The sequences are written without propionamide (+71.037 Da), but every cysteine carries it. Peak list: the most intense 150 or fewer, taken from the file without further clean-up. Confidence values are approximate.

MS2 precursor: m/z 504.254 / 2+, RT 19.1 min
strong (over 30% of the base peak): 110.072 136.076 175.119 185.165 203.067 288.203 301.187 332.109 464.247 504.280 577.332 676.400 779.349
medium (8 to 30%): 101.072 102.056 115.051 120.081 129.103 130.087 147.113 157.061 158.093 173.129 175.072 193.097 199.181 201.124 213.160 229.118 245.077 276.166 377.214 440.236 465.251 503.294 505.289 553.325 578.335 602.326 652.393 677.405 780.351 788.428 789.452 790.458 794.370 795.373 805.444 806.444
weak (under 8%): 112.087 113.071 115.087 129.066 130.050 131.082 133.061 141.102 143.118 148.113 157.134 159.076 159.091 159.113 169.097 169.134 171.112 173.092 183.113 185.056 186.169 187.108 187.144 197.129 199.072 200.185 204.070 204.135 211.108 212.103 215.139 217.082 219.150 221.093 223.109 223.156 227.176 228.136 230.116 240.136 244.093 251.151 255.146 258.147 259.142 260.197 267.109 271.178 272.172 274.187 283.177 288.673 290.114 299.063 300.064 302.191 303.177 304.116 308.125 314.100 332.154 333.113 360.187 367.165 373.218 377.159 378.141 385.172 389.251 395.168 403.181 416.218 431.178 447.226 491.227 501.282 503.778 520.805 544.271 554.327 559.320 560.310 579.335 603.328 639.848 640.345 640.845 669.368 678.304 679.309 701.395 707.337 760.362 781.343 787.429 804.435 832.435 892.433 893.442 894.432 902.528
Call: SDEVLSTTR (almost certain)
Calculated monoisotopic mass: 1006.4931 Da; Bond coverage: 7 of 8; Order taken from the database: S1-D2
Marked peaks:
175.119  y1+
276.166  y2+
377.214  y3+
464.247  y4+
577.332  y5+
676.400  y6+
805.444  y7+
203.067  b2+
332.109  b3+
431.178  b4+
158.093  y1-NH3+
259.142  y2-NH3+
360.187  y3-NH3+
447.226  y4-NH3+
559.320  y5-H2O+
560.310  y5-NH3+
787.429  y7-H2O+
185.056  b2-H2O+
314.100  b3-H2O+
175.072  a2+
304.116  a3+
403.181  a4+
102.056  imm. E
112.087  imm. R-NH3
204.070  b2+ isotope
333.113  b3+ isotope
465.251  y4+ isotope
578.335  y5+ isotope
579.335  y5+ 2nd isotope
677.405  y6+ isotope
806.444  y7+ isotope

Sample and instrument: The proteins had been digested by trypsin. Measurements were performed with Q Exactive as the instrument.